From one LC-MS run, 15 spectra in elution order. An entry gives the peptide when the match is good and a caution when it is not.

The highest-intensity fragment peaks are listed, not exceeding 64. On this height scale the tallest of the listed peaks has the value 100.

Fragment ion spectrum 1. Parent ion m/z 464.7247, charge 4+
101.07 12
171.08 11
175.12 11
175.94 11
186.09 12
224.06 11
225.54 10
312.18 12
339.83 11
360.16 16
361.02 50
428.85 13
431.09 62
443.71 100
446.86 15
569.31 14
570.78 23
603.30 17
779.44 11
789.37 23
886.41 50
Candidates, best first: {"VRQGQGQSEPGEYQHR": "fairly confident, 90%"}
Peaks accounted for: 101.07 = imm(Q) | 175.12 = y1 | 186.09 = QG internal | 312.18 = y2 | 443.71 = y7++ | 603.30 = y4 | 789.37 = y6 | 886.41 = y7

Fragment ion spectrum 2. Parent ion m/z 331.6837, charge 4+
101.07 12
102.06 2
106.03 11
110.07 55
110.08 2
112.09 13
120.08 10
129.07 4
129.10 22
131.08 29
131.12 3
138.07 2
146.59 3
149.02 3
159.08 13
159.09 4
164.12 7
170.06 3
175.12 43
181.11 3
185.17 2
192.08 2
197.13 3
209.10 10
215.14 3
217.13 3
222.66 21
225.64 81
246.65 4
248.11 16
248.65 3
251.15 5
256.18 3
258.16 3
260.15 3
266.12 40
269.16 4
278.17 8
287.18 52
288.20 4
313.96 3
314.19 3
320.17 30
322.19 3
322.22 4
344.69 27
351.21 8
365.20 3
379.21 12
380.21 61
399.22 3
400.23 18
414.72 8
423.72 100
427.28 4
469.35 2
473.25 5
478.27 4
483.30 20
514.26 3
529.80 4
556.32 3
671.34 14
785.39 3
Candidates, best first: {"GAHLVSADELRR": "confident, 99%"}
Peaks accounted for: 101.07 = a2 | 102.06 = imm(E) | 110.07 = imm(H) | 112.09 = imm(R-NH3) | 129.07 = b2 | 131.08 = SA-CO internal | 159.08 = SA internal | 175.12 = y1 | 181.11 = AH-CO internal | 209.10 = AH internal | 222.66 = y3++ | 248.11 = b3-H2O | 251.15 = HL internal | 266.12 = b3 | 278.17 = y4-H2O++ | 287.18 = y4++ | 314.19 = y2-NH3 | 322.19 = AHL internal | 344.69 = y5++ | 351.21 = a4 | 379.21 = b4 | 380.21 = y6++ | 399.22 = y10+++ | 414.72 = y7-H2O++ | 423.72 = y7++ | 427.28 = y3-NH3 | 473.25 = y8++ | 478.27 = b5 | 529.80 = y9++ | 556.32 = y4-NH3 | 671.34 = y5-NH3

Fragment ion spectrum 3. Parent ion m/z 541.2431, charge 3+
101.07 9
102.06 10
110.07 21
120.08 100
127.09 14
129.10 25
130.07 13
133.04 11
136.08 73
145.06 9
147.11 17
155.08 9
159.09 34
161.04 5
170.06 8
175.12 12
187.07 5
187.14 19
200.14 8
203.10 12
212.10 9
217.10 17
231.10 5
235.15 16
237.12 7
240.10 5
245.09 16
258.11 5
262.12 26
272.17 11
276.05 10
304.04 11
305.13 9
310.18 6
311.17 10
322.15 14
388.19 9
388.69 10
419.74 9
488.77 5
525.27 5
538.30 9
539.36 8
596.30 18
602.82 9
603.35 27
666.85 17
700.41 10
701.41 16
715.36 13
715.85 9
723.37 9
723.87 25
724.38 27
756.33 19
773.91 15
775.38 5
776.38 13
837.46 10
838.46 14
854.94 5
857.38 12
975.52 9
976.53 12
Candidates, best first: {"SGEQVTYTC[+57.0215]ATNYK": "confident, 99%"}
Peaks accounted for: 101.07 = imm(Q) | 102.06 = imm(E) | 129.10 = y1-H2O | 133.04 = imm(C(cam)) | 136.08 = imm(Y) | 145.06 = b2 | 147.11 = y1 | 310.18 = y2 | 525.27 = y4 | 596.30 = y5 | 756.33 = y6 | 857.38 = y7

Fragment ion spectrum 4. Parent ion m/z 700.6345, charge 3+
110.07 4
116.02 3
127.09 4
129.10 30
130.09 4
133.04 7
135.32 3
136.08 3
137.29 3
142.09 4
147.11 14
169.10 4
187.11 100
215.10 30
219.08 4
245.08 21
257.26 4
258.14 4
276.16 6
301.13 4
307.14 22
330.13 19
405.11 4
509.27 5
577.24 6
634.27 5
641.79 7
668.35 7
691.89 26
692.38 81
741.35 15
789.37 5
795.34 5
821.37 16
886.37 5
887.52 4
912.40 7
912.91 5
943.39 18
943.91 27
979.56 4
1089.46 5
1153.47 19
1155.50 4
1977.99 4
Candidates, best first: {"DVDEC[+57.0215]SLKPNM[+15.9949]C[+57.0215]GTAVC[+57.0215]K": "fairly confident, 90%"}
Peaks accounted for: 129.10 = y1-H2O | 130.09 = y1-NH3 | 133.04 = imm(C(cam)) | 147.11 = y1 | 187.11 = a2 | 215.10 = b2 | 245.08 = DE internal | 307.14 = y2 | 330.13 = b3 | 405.11 = DEC[+57.0215] internal | 577.24 = y10++ | 741.35 = y13++ | 795.34 = y7 | 821.37 = y14++ | 943.39 = y16++ | 1153.47 = y10

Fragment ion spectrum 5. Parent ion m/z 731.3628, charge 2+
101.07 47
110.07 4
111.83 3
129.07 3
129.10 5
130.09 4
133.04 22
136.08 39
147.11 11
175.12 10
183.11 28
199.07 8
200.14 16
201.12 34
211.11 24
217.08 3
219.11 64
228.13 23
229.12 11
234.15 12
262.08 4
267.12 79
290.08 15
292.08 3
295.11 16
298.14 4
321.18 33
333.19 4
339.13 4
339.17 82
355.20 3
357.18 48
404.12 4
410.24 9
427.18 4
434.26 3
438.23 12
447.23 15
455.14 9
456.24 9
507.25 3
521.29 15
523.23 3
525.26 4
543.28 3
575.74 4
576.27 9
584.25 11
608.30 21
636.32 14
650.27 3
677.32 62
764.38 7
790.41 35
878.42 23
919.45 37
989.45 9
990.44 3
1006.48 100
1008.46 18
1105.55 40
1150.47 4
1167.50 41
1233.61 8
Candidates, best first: {"EVQVSEITENSAR": "confident, 99%"}
Peaks accounted for: 101.07 = imm(Q) | 175.12 = y1 | 199.07 = SE-H2O internal | 200.14 = VQ-CO internal | 201.12 = a2 | 211.11 = b2-H2O | 217.08 = SE internal | 228.13 = VQ internal | 229.12 = b2 | 333.19 = y3 | 339.17 = y6++ | 357.18 = b3 | 438.23 = b4-H2O | 447.23 = y4 | 456.24 = b4 | 525.26 = b5-H2O | 543.28 = b5 | 576.27 = y5 | 608.30 = y11-H2O++ | 677.32 = y6 | 790.41 = y7 | 919.45 = y8 | 989.45 = y9-NH3 | 1006.48 = y9 | 1105.55 = y10 | 1233.61 = y11
Likely also present: YMC[+57.0215]ENQDSISSK, charge 2, m/z 731.30; its peaks: 147.11 = y1 | 234.15 = y2 | 295.11 = b2 | 321.18 = y3 | 455.14 = b3 | 521.29 = y5 | 636.32 = y6 | 764.38 = y7 | 878.42 = y8 | 1167.50 = y10

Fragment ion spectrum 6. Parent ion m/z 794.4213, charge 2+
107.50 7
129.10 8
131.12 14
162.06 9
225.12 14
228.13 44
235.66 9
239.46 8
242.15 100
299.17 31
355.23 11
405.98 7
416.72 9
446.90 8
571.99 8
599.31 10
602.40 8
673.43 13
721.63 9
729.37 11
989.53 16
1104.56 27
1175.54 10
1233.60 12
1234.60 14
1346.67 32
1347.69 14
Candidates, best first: {"IQIEDGSGDAVLSRK": "fairly confident, 90%"}
Peaks accounted for: 129.10 = y1-H2O | 225.12 = b2-NH3 | 242.15 = b2 | 355.23 = b3 | 599.31 = b5 | 602.40 = y5 | 673.43 = y6 | 729.37 = y14-NH3++ | 989.53 = y10 | 1104.56 = y11 | 1233.60 = y12 | 1234.60 = y12 M+1 | 1346.67 = y13

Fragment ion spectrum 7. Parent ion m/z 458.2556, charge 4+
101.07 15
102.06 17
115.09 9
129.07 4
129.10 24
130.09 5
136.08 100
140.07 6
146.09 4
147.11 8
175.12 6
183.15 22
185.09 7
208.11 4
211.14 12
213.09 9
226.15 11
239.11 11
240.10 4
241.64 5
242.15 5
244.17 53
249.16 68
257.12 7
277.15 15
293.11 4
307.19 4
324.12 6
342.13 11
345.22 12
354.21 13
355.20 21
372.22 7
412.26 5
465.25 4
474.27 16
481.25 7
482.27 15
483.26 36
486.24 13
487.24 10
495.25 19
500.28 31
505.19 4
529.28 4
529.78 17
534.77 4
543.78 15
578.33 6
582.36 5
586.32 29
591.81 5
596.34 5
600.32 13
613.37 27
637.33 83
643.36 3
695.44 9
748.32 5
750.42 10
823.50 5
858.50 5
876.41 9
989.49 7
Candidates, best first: {"ETEYKDKIPLLQQPK": "fairly confident, 90%"}
Peaks accounted for: 101.07 = imm(Q) | 102.06 = a1 | 129.10 = y1-H2O | 130.09 = y1-NH3 | 136.08 = imm(Y) | 147.11 = y1 | 183.15 = IP-CO internal | 211.14 = IP internal | 213.09 = b2-H2O | 226.15 = y2-H2O | 242.15 = LQ internal | 244.17 = y2 | 257.12 = QQ internal | 293.11 = EY internal | 307.19 = y5++ | 342.13 = b3-H2O | 354.21 = y3-H2O | 355.20 = y3-NH3 | 372.22 = y3 | 412.26 = y7++ | 482.27 = y4-H2O | 483.26 = y4-NH3 | 495.25 = b8-H2O++ | 500.28 = y4 | 505.19 = b4-H2O | 543.78 = b9-H2O++ | 596.34 = y5-NH3 | 600.32 = b10-H2O++ | 613.37 = y5 | 748.32 = b6-H2O | 823.50 = y7 | 876.41 = b7-H2O | 989.49 = b8-H2O
Likely also present: YLYEVAR, charge 2, m/z 457.24; its peaks: 175.12 = y1 | 277.15 = b2 | 345.22 = y3 | 474.27 = y4 | 637.33 = y5 | 750.42 = y6

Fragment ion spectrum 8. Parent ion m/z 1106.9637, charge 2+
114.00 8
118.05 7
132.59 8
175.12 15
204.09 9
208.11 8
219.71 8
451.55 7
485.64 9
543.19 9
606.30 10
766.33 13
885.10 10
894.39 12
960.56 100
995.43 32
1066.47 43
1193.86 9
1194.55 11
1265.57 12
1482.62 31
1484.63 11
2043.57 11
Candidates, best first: {"GPESC[+57.0215]SLGC[+57.0215]AQATQC[+57.0215]ASC[+57.0215]LR": "fairly confident, 90%"}
Peaks accounted for: 175.12 = y1 | 606.30 = y5 | 766.33 = y6 | 894.39 = y7 | 995.43 = y8 | 1066.47 = y9 | 1194.55 = y10 | 1265.57 = y11 | 1482.62 = y13

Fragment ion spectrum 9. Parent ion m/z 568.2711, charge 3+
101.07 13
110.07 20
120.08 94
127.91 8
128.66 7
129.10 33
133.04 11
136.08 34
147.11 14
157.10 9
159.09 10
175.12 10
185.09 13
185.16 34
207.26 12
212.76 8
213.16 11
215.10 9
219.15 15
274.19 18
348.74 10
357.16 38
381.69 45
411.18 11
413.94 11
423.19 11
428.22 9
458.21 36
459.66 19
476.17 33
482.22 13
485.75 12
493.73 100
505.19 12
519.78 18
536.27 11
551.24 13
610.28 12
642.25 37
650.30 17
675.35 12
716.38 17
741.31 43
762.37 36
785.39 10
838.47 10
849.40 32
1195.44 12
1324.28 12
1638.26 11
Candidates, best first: {"C[+57.0215]LHAC[+57.0215]VISPEIM[+15.9949]EK": "confident, 99%"}
Peaks accounted for: 110.07 = imm(H) | 129.10 = y1-H2O | 133.04 = a1 | 147.11 = y1 | 381.69 = y6++ | 411.18 = b3 | 423.19 = y3 | 482.22 = b4 | 536.27 = y4 | 642.25 = b5 | 741.31 = b6 | 762.37 = y6 | 849.40 = y7

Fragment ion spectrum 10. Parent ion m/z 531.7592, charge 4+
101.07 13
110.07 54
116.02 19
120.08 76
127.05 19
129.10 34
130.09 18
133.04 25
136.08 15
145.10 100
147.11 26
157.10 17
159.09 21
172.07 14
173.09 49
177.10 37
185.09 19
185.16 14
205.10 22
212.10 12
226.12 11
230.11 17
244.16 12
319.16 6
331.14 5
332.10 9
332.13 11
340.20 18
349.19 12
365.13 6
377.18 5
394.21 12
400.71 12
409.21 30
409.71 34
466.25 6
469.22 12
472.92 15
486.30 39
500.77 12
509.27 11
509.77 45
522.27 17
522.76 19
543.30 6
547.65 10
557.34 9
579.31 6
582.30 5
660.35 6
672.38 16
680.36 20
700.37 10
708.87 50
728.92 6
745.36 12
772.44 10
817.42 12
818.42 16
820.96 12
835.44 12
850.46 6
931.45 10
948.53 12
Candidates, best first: {"TAGFC[+57.0215]GNPSFHLYWPNKK": "confident, 99%"}
Peaks accounted for: 110.07 = imm(H) | 120.08 = imm(F) | 129.10 = y1-H2O | 130.09 = y1-NH3 | 133.04 = imm(C(cam)) | 136.08 = imm(Y) | 145.10 = a2 | 147.11 = y1 | 157.10 = PS-CO internal | 159.09 = imm(W) | 172.07 = GN internal | 173.09 = b2 | 177.10 = GF-CO internal | 185.09 = PS internal | 205.10 = GF internal | 212.10 = b3-H2O | 230.11 = b3 | 332.10 = C[+57.0215]GN internal | 340.20 = PNK internal | 349.19 = a4 | 365.13 = GFC[+57.0215] internal | 377.18 = b4 | 409.71 = y6-NH3++ | 466.25 = y7-NH3++ | 469.22 = PSFH internal | 472.92 = y11+++ | 486.30 = y4 | 543.30 = y8++ | 582.30 = PSFHL internal | 660.35 = y10++ | 672.38 = y5 | 700.37 = y11-NH3++ | 708.87 = y11++ | 745.36 = PSFHLY internal | 818.42 = y6-NH3 | 835.44 = y6 | 948.53 = y7

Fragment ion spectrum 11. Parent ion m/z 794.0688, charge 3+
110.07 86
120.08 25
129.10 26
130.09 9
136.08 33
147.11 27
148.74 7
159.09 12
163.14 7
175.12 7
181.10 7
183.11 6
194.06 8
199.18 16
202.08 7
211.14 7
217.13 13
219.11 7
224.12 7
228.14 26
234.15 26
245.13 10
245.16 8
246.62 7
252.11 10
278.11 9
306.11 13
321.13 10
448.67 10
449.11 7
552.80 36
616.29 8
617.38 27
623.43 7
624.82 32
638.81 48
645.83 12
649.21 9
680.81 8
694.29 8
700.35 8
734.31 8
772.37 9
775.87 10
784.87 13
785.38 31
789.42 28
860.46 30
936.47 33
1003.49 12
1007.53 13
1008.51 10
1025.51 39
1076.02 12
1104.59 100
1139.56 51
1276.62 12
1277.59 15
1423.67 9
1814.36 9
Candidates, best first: {"WRVNGSPIDNHPFAGDVVFPR": "fairly confident, 90%"}
Peaks accounted for: 110.07 = imm(H) | 120.08 = imm(F) | 159.09 = imm(W) | 175.12 = y1 | 211.14 = PI internal | 217.13 = PF-CO internal | 219.11 = FA internal | 224.12 = NH-CO internal | 245.13 = PF internal | 252.11 = NH internal | 552.80 = y10++ | 617.38 = y5 | 638.81 = b11++ | 700.35 = b6 | 789.42 = y7 | 860.46 = y8 | 1007.53 = y9 | 1025.51 = b9 | 1104.59 = y10 | 1139.56 = b10 | 1276.62 = b11

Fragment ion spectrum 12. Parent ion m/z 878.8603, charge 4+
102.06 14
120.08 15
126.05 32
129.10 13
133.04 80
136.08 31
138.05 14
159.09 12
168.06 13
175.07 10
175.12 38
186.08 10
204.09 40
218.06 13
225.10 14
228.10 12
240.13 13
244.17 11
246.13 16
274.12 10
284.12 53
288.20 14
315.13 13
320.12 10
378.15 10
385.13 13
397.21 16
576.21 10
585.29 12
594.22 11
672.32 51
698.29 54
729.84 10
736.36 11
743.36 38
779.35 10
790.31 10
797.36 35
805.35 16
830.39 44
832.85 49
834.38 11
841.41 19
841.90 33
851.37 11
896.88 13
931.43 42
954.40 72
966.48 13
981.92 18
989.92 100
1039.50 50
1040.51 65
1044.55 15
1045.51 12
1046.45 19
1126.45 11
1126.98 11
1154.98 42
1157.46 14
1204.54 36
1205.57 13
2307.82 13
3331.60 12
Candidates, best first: {"SSAC[+57.0215]TSYSSC[+57.0215]LGC[+57.0215]LADQGC[+57.0215]GWC[+57.0215]LTSASC[+57.0215]HLR": "confident, 99%"}
Peaks accounted for: 133.04 = imm(C(cam)) | 136.08 = imm(Y) | 159.09 = imm(W) | 175.07 = b2 | 175.12 = y1 | 218.06 = GC[+57.0215] internal | 228.10 = b3-H2O | 246.13 = C[+57.0215]L-CO internal | 274.12 = C[+57.0215]L internal | 288.20 = y2 | 315.13 = ADQ internal | 385.13 = SC[+57.0215]H internal | 576.21 = b6-H2O | 585.29 = y4 | 594.22 = b6 | 672.32 = y5 | 743.36 = y6 | 830.39 = y7 | 832.85 = y14++ | 896.88 = y15++ | 931.43 = y8 | 954.40 = y16++ | 989.92 = y17++ | 1046.45 = y18++ | 1154.98 = y20++ | 1204.54 = y10

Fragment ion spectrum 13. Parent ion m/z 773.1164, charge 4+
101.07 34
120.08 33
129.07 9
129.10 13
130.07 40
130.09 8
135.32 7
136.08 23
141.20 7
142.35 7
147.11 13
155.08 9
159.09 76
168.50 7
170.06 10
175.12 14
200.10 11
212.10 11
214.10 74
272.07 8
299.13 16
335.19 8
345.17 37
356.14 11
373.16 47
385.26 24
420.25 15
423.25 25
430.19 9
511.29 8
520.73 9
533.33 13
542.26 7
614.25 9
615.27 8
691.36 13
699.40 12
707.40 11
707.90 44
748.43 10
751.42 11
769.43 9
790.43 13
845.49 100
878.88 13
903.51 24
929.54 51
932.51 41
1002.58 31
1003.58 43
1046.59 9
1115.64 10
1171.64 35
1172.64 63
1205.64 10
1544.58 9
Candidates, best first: {"GADGGWQHC[+57.0215]VWSSSLQQC[+57.0215]LSPSYLPLR": "fairly confident, 90%"}
Peaks accounted for: 101.07 = a2 | 129.07 = b2 | 136.08 = imm(Y) | 159.09 = imm(W) | 175.12 = y1 | 385.26 = y3 | 423.25 = y7++ | 748.43 = y6 | 845.49 = y7 | 878.88 = b16++ | 932.51 = y8 | 1205.64 = y10
Likely also present: WWGGQPLWITATK, charge 2, m/z 772.41; its peaks: 147.11 = y1 | 373.16 = b2 | 420.25 = y4 | 430.19 = b3 | 533.33 = y5 | 615.27 = b5 | 929.54 = y8

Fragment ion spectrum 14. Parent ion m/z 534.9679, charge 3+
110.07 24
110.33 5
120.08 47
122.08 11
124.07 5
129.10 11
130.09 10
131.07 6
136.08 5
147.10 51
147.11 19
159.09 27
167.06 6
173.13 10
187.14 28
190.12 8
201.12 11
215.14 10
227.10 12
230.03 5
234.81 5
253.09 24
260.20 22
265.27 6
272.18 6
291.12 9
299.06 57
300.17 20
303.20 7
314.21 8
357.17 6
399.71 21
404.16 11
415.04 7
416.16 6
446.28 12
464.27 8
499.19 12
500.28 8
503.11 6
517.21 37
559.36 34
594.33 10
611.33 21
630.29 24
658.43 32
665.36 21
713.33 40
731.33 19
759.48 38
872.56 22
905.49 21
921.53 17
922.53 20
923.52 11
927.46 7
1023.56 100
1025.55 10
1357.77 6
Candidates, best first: {"HDYTLTLTVLWLK": "confident, 99%"}
Peaks accounted for: 110.07 = imm(H) | 129.10 = y1-H2O | 130.09 = y1-NH3 | 136.08 = imm(Y) | 147.11 = y1 | 159.09 = imm(W) | 253.09 = b2 | 260.20 = y2 | 314.21 = LTV internal | 357.17 = b6-H2O++ | 416.16 = b3 | 446.28 = y3 | 499.19 = b4-H2O | 517.21 = b4 | 559.36 = y4 | 630.29 = b5 | 658.43 = y5 | 713.33 = b6-H2O | 731.33 = b6 | 759.48 = y6 | 872.56 = y7 | 927.46 = b8-H2O

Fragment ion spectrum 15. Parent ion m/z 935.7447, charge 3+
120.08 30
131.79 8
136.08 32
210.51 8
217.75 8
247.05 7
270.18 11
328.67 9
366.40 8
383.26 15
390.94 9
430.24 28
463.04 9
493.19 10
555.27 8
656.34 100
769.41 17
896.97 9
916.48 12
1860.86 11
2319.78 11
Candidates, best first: {"TDFEVDSDDLGGEYSC[+57.0215]VFLPEPTGR": "tentative, 60%", "something unlisted": "tentative, 40%"}
Peaks accounted for: 120.08 = imm(F) | 136.08 = imm(Y) | 328.67 = y6++ | 430.24 = y4 | 493.19 = b4 | 656.34 = y6 | 769.41 = y7 | 916.48 = y8

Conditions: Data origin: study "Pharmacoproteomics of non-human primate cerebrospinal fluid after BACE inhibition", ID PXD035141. organism=Macaca mulatta. Experimental condition: material: cerebrospinal fluid. The peptides come from proteins digested with trypsin. Tandem mass spectra were obtained on Q Exactive by means of HCD fragmentation.